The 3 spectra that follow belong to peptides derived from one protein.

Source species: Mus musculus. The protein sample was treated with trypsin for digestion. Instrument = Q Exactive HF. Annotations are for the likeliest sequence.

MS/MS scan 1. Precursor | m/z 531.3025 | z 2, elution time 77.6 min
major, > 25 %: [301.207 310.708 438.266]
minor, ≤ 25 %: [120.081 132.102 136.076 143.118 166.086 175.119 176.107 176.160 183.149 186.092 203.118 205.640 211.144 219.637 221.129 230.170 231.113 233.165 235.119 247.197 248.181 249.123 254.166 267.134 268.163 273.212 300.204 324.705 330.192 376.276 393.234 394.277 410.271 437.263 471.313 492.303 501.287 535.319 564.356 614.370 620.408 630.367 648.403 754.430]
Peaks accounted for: 166.086: y1 | 267.134: y2 | 301.207: b1 | 438.266: b2 | 535.319: b3 | 648.403: b4 | 324.705: b4++ | 249.123: y2-H2O | 273.212: a1 | 410.271: a2 | 620.408: a4 | 183.149: int. PL-CO | 211.144: int. PL | 235.119: int. HP | 120.081: imm. F | 230.170: tag ion
Potential peptides:
* [+229.1629]-AHPLFTF: confident

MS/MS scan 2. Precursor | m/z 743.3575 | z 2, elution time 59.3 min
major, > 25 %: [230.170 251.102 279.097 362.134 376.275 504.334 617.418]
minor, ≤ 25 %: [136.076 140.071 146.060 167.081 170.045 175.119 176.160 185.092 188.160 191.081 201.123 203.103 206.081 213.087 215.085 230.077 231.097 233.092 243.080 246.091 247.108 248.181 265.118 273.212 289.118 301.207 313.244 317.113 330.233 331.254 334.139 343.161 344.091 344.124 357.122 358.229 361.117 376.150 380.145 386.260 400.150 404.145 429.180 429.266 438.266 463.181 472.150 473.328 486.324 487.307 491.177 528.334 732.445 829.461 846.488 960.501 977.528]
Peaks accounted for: 376.275: y1 | 504.334: y2 | 617.418: y3 | 732.445: y4 | 846.488: y5 | 977.528: y6 | 279.097: b2 | 380.145: b3 | 486.324: y2-H2O | 487.307: y2-NH3 | 829.461: y5-NH3 | 960.501: y6-NH3 | 362.134: b3-H2O | 491.177: b4-H2O | 251.102: a2 | 203.103: int. TE-CO | 213.087: int. TE-H2O | 230.077: int. ND | 231.097: int. TE | 246.091: int. MN | 247.108: int. YT-H2O | 265.118: int. YT | 343.161: int. NDL | 361.117: int. MND | 136.076: imm. Y | 230.170: tag ion
Potential peptides:
* DYTEMNDLQK[+229.1629]: confident

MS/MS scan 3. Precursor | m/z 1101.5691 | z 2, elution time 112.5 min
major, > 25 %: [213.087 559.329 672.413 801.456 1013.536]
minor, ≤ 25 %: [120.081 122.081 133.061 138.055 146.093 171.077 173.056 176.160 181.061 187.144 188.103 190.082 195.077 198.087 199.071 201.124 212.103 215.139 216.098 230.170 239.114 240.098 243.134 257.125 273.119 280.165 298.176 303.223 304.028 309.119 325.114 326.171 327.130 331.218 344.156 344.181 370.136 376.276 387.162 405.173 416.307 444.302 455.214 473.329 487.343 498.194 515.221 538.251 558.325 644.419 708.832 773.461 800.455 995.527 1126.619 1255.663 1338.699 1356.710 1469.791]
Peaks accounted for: 133.061: y1 | 190.082: y2 | 405.173: y4 | 331.218: b1 | 444.302: b2 | 559.329: b3 | 672.413: b4 | 801.456: b5 | 1013.536: b7 | 1126.619: b8 | 1255.663: b9 | 1356.710: b10 | 1469.791: b11 | 173.056: y2-NH3 | 387.162: y4-H2O | 515.221: y5-H2O | 995.527: b7-H2O | 1338.699: b10-H2O | 303.223: a1 | 416.307: a2 | 644.419: a4 | 773.461: a5 | 187.144: int. TL-CO | 188.103: int. SQ-CO | 198.087: int. SQ-H2O | 201.124: int. LS | 213.087: int. PD | 215.139: int. TL | 216.098: int. SQ | 243.134: int. IE | 257.125: int. QQ | 273.119: int. QSG | 326.171: int. PDI | 344.156: int. SQQ | 344.181: int. IET | 455.214: int. DIEP | 230.170: tag ion
Potential peptides:
* [+229.1629]-TIDIEPDIETLLSQQSGN: confident

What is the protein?
Glutathione peroxidase 1 (Gpx1, P11352).

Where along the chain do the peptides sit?
DYTEMNDLQK (53-62), AHPLFTF (120-126), TIDIEPDIETLLSQQSGN (183-200).

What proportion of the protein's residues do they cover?
Coverage: 35 of 201 residues, 17%.